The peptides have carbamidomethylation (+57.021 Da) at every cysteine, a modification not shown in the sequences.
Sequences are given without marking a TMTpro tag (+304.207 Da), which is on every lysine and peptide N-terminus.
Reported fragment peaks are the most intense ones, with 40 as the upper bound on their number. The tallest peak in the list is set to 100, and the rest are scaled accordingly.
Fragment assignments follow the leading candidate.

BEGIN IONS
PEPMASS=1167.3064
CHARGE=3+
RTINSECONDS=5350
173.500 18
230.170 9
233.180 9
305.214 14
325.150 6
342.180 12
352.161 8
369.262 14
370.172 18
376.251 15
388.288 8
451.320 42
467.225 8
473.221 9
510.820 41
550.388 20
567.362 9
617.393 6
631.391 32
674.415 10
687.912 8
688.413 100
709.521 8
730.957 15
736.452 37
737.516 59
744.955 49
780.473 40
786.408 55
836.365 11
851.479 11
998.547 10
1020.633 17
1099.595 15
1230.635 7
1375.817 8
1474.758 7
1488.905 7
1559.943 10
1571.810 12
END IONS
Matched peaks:
451.32: y1 +K
550.39: y2 +V
736.45: y4 +GE
851.48: y5 +D
998.55: y6 +F
1099.60: y7 +T
1230.64: y8 +M
1474.76: y10 +PF
1571.81: y11 +P
786.41: y11^2+
737.52: b1 +K
369.26: b1^2+
1020.63: b4 +PAD
510.82: b4^2+
567.36: b5^2+ +L
631.39: b6^2+ +Q
1375.82: b7 +N
688.41: b7^2+
1488.91: b8 +L
744.96: b8^2+
1559.94: b9 +A
780.47: b9^2+
709.52: a1
342.18: int. PPF
370.17: int. PGTN
467.23: int. PGTNP
473.22: int. PPFM
305.21: intact tag
Likeliest peptide: KPADLQNLAPGTNPPFMTFDGEVK (0.99)
Elemental formula: C140[13C]21H254N32[15N]6O45S; Error: -0.8 ppm; Intensity explained: 84%; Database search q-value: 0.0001; Protein match: Chloride intracellular channel protein 6 (Clic6, Q811Q2); Species: Rattus norvegicus; Neutral mass: 3498.897 Da

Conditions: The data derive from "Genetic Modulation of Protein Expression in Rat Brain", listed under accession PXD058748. The sample analysed here came from Rattus norvegicus. Sample conditions: material: whole brain. The digest was prepared with trypsin. Setup: Orbitrap Fusion, HCD.